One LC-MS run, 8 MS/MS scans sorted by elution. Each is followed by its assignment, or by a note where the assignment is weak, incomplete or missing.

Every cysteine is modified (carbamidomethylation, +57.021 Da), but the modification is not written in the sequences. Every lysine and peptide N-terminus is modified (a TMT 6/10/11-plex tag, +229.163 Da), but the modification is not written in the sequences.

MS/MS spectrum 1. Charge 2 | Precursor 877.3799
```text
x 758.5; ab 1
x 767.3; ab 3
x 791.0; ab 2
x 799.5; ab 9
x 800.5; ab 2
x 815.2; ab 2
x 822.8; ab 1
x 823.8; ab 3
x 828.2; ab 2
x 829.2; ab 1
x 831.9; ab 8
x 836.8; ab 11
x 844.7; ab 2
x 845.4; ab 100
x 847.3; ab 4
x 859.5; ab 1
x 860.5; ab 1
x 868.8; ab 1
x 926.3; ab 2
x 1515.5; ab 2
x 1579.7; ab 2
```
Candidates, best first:
* CSCCEM[+15.9949]NVHRR 0.60
Peak assignments: b5+ = 926.3, b10+ = 1579.7

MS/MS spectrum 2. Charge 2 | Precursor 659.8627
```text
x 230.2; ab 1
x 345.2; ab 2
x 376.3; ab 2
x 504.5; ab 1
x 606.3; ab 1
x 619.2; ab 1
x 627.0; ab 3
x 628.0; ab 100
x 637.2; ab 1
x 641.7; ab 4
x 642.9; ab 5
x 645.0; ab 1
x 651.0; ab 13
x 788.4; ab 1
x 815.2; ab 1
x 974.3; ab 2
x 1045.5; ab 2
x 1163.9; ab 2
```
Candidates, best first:
* DSVM[+15.9949]HQK 0.90
Explained intensity: 12%; Bonds covered: 2 of 6; Species: Mus musculus
Peak assignments: b1+ = 345.2, y1+ = 376.3, p-H2O++ = 651.0

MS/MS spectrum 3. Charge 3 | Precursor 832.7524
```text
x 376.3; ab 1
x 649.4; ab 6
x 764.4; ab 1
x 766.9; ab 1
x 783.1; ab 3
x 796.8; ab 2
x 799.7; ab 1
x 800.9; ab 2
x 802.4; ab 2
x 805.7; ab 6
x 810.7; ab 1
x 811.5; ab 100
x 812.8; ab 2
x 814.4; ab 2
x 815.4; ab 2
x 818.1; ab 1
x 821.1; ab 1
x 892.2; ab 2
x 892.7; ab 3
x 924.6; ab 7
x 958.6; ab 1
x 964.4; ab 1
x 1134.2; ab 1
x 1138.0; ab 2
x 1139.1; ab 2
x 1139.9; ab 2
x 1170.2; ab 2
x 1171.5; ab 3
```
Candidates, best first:
* STVASCM[+15.9949]HRQETVDCLK 0.90
Explained intensity: 8%; Bonds covered: 1 of 16; Species: Mus musculus
Peak assignments: y3+ = 649.4, b14++ = 924.6

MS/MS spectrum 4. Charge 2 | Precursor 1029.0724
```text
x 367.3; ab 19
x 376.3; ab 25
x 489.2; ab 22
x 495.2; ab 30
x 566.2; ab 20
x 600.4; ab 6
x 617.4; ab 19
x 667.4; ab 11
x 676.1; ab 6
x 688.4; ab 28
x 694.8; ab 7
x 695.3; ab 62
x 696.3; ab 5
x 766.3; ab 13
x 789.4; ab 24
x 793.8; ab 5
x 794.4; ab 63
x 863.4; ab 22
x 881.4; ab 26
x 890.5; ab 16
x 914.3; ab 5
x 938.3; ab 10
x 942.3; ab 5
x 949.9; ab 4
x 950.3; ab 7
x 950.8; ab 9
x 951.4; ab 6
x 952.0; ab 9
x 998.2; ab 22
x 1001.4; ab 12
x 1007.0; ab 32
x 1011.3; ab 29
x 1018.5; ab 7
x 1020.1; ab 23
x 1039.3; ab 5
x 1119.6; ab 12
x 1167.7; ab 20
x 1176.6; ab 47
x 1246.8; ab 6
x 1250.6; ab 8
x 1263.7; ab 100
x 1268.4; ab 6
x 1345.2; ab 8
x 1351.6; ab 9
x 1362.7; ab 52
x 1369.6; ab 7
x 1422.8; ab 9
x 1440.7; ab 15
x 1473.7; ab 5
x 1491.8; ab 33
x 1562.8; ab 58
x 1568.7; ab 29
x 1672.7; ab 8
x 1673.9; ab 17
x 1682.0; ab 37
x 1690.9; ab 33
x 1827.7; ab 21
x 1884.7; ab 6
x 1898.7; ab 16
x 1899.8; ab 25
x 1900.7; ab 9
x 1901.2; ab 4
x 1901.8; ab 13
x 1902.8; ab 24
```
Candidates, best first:
* HQAEVSGTQTTAQLK 0.99
Explained intensity: 76%; Bonds covered: 14 of 14; Species: Mus musculus
Peak assignments: b1+ = 367.3, y1+ = 376.3, y2+ = 489.2, b2+ = 495.2, b3+ = 566.2, y3-NH3+ = 600.4, y3+ = 617.4, a4+ = 667.4, y4+ = 688.4, b4+ = 695.3, b4+ iso1 = 696.3, a5+ = 766.3, y5+ = 789.4, b5+ = 794.4, b6-H2O+ = 863.4, b6+ = 881.4, y6+ = 890.5, b7+ = 938.3, y7+ = 1018.5, p-H2O++ = 1020.1, y8+ = 1119.6, b9+ = 1167.7, y9+ = 1176.6, b10-H2O+ = 1250.6, y10+ = 1263.7, b11-H2O+ = 1351.6, y11+ = 1362.7, b11+ = 1369.6, b12-H2O+ = 1422.8, b12+ = 1440.7, y12-H2O+ = 1473.7, y12+ = 1491.8, y13+ = 1562.8, b13+ = 1568.7, y14-H2O+ = 1672.7, y14-NH3+ = 1673.9, b14+ = 1682.0, y14+ = 1690.9

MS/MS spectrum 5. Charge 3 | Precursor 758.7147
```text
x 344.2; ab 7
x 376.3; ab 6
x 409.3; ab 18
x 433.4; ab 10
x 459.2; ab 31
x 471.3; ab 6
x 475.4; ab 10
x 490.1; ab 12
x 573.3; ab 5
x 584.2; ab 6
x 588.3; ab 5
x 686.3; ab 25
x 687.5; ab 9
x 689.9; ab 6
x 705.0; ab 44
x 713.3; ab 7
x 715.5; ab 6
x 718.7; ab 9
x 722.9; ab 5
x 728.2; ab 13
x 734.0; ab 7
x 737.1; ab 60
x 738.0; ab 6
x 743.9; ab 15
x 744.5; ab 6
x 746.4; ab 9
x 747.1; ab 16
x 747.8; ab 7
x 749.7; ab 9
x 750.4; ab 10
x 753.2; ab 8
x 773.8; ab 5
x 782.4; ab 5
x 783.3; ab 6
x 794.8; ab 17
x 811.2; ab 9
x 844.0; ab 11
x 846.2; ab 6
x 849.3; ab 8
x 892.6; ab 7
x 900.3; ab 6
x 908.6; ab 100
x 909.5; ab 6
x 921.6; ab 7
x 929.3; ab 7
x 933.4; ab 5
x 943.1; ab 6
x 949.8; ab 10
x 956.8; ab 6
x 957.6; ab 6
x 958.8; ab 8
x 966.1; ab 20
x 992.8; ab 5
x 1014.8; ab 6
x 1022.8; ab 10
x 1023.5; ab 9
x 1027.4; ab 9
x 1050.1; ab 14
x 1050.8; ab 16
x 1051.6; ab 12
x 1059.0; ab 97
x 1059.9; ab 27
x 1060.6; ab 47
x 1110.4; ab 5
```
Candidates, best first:
* NDGGIYTCFAENNRGK 0.99
Explained intensity: 31%; Bonds covered: 9 of 15; Species: Mus musculus
Peak assignments: b1+ = 344.2, y1+ = 376.3, y5++ = 409.3, y2+ = 433.4, b2+ = 459.2, b4+ = 573.3, b5+ = 686.3, y10++ = 713.3, y11++ = 794.8, b6+ = 849.3, y14++ = 908.6, b14++ = 921.6, b7-NH3+ = 933.4, b15++ = 949.8, y15++ = 966.1, b8+ = 1110.4

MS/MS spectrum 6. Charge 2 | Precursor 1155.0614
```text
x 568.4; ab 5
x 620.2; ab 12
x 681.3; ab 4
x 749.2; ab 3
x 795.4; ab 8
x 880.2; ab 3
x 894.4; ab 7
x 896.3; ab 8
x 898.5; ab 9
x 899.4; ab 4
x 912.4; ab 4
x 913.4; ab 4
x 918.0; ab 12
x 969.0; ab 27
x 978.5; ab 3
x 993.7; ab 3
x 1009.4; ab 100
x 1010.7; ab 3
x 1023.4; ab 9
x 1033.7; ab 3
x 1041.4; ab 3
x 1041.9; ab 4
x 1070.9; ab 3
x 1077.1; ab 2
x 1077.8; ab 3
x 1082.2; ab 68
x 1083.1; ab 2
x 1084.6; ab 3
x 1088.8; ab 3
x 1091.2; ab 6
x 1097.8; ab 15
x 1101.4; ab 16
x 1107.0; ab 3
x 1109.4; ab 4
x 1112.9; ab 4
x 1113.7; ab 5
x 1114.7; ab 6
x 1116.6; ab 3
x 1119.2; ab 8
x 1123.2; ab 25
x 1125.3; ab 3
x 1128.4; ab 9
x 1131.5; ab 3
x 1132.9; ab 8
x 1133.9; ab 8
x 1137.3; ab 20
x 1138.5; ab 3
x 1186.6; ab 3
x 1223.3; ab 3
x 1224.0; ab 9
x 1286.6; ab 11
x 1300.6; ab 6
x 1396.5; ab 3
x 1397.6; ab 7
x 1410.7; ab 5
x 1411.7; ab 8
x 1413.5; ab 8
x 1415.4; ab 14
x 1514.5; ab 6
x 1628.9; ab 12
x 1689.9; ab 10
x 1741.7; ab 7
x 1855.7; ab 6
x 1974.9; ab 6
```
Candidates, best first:
* SHNLNVEYNIFEGVECR 0.99
Explained intensity: 46%; Bonds covered: 11 of 16; Species: Mus musculus
Peak assignments: b3+ = 568.4, y5+ = 620.2, b4+ = 681.3, y6+ = 749.2, b5+ = 795.4, b6+ = 894.4, y7+ = 896.3, y8+ = 1009.4, b7+ = 1023.4, y9+ = 1123.2, b8+ = 1186.6, y10+ = 1286.6, b9+ = 1300.6, b10-NH3+ = 1396.5, y11-H2O+ = 1397.6, b10+ = 1413.5, y11+ = 1415.4, y12+ = 1514.5, y13+ = 1628.9, b12+ = 1689.9, y14+ = 1741.7, y15+ = 1855.7

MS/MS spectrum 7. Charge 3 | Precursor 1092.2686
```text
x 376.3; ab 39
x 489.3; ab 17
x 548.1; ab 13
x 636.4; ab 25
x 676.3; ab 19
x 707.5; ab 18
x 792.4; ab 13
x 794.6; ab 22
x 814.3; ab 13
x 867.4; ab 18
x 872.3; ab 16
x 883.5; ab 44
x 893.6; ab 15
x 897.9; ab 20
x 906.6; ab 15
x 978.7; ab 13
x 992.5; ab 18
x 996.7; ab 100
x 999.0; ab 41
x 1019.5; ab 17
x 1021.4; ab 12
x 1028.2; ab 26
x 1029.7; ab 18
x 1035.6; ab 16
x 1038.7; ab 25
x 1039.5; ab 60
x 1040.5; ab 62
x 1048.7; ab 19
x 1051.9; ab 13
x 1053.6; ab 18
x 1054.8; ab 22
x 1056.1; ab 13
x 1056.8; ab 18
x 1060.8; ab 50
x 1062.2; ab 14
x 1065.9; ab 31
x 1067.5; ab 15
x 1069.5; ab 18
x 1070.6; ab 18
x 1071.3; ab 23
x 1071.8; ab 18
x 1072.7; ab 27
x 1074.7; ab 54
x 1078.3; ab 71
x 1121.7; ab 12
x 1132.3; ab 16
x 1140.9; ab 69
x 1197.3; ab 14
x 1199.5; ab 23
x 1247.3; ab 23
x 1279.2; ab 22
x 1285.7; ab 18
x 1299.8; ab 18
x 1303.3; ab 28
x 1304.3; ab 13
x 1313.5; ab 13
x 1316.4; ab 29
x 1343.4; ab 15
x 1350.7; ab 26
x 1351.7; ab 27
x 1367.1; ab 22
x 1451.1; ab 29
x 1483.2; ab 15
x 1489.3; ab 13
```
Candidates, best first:
* DAAVLDVDGLDIQQELPSLSVGPSLHK 0.90
Explained intensity: 18%; Bonds covered: 9 of 26; Species: Mus musculus
Peak assignments: y1+ = 376.3, y5-H2O+ = 792.4, b6+ = 814.3, y6+ = 867.4, b15++ = 906.6, y8-H2O+ = 1035.6, y17++ = 1039.5, y8+ = 1053.6, b18++ = 1054.8, b9-H2O+ = 1067.5, b11+ = 1313.5, y11+ = 1350.7, y11+ iso1 = 1351.7

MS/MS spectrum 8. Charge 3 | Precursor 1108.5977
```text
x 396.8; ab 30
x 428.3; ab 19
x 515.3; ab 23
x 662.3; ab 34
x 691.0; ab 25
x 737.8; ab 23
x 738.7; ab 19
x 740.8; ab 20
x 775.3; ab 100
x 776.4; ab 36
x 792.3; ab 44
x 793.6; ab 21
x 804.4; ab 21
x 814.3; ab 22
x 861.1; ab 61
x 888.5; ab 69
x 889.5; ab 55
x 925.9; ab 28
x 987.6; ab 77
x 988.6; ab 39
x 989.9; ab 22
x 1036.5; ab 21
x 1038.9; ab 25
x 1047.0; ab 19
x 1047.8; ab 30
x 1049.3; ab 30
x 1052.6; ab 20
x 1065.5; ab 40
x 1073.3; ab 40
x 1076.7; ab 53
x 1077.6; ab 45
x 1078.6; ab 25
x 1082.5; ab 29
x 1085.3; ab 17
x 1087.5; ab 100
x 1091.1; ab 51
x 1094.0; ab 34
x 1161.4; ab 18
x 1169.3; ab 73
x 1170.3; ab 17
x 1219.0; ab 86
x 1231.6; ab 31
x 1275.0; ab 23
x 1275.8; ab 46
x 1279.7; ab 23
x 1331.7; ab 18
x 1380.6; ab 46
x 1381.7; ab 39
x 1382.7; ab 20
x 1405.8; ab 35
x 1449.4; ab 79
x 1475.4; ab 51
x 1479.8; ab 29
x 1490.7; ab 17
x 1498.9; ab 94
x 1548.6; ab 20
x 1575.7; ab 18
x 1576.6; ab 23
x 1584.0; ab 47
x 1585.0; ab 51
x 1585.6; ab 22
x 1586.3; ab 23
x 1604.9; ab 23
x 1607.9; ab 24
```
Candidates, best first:
* VVSFLLVDENEEIQVTNEEDFIRK 0.99
Explained intensity: 45%; Bonds covered: 15 of 23
Peak assignments: y4++ = 396.8, b2+ = 428.3, b3+ = 515.3, b4+ = 662.3, y9++ = 691.0, b11++ = 737.8, b5+ = 775.3, b5+ iso1 = 776.4, y4+ = 792.3, y11++ = 804.4, y12++ = 861.1, b6+ = 888.5, y13++ = 925.9, b7+ = 987.6, b7+ iso1 = 988.6, y14++ = 989.9, y6+ = 1036.5, y15++ = 1047.0, y17++ = 1169.3, y18++ = 1219.0, b9+ = 1231.6, y19++ = 1275.0, y8+ = 1279.7, y20++ = 1331.7, y9+ = 1380.6, y9+ iso1 = 1381.7, y11+ = 1607.9

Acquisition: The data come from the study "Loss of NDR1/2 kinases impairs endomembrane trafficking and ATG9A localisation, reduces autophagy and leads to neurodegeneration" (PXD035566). The sample analysed here came from Mus musculus. Sample conditions: strain: C57BL/6J background; material: hippocampus; time: postnatal day 20; extract: total proteome (phospho-enrichment flow-through), high-pH reversed-phase fraction; tmt mix: 5 control and 5 Ndr1/2 double knockout hippocampi; fraction: high-pH fraction 4. Protease for the digest: trypsin. Tandem mass spectra were obtained on Orbitrap Eclipse by means of CID fragmentation. Fragment m/z values are accurate only to about 0.5.